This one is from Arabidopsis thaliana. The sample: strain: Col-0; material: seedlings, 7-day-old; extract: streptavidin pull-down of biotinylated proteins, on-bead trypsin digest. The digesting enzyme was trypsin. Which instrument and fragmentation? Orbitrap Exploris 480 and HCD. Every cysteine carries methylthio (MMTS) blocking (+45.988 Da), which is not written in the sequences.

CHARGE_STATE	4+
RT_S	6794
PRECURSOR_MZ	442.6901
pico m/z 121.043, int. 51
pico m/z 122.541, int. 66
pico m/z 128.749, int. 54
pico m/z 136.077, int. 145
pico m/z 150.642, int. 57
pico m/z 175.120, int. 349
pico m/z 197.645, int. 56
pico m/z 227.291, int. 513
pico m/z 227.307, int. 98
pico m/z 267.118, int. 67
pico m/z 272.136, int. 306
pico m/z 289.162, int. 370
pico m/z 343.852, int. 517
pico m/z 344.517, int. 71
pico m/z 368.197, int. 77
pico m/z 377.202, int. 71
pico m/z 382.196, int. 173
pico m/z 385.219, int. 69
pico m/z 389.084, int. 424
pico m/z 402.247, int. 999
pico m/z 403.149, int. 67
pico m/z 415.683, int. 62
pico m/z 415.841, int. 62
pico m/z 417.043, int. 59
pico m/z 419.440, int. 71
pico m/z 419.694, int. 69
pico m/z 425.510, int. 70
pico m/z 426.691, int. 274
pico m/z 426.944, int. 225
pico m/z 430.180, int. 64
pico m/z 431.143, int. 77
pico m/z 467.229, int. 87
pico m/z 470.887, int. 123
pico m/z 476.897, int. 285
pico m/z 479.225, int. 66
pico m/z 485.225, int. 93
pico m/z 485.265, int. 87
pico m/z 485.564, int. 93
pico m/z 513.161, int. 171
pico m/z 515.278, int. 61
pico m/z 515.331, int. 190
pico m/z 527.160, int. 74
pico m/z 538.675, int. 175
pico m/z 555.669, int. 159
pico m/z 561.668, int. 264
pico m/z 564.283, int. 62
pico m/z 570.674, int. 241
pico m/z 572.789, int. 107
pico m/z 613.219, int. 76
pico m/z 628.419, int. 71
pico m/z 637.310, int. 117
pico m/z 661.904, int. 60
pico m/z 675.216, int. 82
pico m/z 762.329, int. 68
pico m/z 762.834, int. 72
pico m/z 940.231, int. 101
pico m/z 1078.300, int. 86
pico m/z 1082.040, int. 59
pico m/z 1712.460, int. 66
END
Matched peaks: 175.120 is y1 +R | 289.162 is y2 +N | 402.247 is y3 +L | 515.331 is y4 +I | 628.419 is y5 +L | 572.789 is y9(2+) | 637.310 is y10(2+) +E | 762.329 is y12(2+) +CT | 940.231 is b7 | 272.136 is y2-NH3 | 385.219 is y3-NH3 | 431.143 is b4-CH4SO | 426.691 is parent-CH4SO(4+) | 136.077 is imm(Y) | 426.944 is parent-CH4SO(4+) isotope | 762.834 is y12(2+) isotope
Peptide: M(ox)PCTEDYLSLILNR with a calcium ion in place of two protons (+37.947 Da) (unlocalised) (good, 85%) / anything else (speculative, 15%)
From protein: Albumin (ALB, P02769) | Residues: 469-482 | Taxon: Bos taurus